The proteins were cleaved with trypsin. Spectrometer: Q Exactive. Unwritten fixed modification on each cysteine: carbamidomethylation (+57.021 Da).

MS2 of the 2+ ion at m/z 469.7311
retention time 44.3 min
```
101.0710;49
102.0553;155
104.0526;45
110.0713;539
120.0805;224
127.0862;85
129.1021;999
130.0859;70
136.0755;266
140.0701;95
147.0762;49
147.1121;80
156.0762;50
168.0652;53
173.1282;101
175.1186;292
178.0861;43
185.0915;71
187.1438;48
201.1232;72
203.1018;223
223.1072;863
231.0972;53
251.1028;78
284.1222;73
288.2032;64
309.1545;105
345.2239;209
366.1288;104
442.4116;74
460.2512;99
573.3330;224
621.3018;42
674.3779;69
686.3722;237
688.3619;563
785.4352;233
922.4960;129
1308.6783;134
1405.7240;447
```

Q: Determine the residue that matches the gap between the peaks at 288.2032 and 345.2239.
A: The residue matching the gap of 57.0207 is glycine (G), residue mass 57.0215.

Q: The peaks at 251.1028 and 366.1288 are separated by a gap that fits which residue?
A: The spacing of 115.0260 matches aspartate (D), whose residue mass is 115.0269.

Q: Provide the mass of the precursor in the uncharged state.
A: 937.448 Da [(m/z − 1.00728) × 2].

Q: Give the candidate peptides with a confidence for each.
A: SYDIDGLR [secure, 99%]

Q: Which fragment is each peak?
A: {"136.0755": "Imm-Y", "175.1186": "y1", "223.1072": "a2", "251.1028": "b2", "288.2032": "y2", "345.2239": "y3", "366.1288": "b3", "460.2512": "y4", "573.3330": "y5", "688.3619": "y6"}

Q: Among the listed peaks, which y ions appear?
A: y1, y2, y3, y4, y5 and y6.

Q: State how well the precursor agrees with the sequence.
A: Theoretical m/z = 469.7325, thus error = -3.0 ppm.

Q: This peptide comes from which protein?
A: Glycosyl hydrolase family 13 catalytic domain-containing protein (HMPREF9195_02128, A0AA87NKE6, Treponema medium), residues 350 to 357.